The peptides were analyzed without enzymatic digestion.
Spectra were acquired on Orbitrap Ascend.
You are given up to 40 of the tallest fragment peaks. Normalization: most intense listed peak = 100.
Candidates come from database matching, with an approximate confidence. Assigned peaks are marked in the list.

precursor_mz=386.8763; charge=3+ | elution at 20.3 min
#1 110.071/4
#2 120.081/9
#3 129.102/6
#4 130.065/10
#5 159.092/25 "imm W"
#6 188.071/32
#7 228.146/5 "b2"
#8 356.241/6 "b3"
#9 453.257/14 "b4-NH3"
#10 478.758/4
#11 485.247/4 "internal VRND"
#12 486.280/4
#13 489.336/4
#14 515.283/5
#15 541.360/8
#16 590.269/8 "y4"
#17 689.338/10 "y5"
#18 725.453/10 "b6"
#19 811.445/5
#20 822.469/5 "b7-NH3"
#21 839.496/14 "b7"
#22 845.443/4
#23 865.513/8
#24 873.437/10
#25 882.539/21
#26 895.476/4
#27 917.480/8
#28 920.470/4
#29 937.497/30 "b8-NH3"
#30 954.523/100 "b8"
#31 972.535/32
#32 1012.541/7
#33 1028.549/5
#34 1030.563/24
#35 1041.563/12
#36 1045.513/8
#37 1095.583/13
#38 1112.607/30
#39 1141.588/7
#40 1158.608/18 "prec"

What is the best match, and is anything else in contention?
RAKNVRNDW [0.99]